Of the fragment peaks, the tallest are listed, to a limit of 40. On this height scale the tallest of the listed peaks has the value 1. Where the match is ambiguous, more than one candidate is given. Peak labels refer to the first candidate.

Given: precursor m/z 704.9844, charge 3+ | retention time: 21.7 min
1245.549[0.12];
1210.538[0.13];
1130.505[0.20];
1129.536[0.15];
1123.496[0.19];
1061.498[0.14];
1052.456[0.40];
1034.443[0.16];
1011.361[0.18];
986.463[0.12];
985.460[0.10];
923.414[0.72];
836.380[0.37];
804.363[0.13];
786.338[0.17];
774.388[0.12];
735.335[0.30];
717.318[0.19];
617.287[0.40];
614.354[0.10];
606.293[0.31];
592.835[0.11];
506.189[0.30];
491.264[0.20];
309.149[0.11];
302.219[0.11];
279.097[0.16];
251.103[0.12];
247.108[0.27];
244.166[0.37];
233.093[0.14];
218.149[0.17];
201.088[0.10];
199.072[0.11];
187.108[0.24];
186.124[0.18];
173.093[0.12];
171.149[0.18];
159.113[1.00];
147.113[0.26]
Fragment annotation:
y1	147.113
a2	159.113
int. AE-CO	173.093
int. GK	186.124
b2	187.108
int. AE	201.088
y2	218.149
y4	491.264
y5	606.293
b6	614.354
y6-H2O	717.318
y6	735.335
b7	774.388
y7	836.380
y8	923.414
y9-H2O	1034.443
y9	1052.456
b10	1061.498
y10	1123.496
y11	1210.538
Likeliest peptide: SVGKIEC(cam)ESAESTEDC(cam)IAK
Confidence in the match: very strong
Molecular formula: C84H141N23O36S2
Cleavages seen: 13 of 18
Observed mass: 2111.931 Da
Peptide ends: one end was not made by the enzyme

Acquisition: This one is from Ursus arctos arctos. Protein digestion was performed with trypsin. MS/MS on Q Exactive HF, fragmentation by HCD.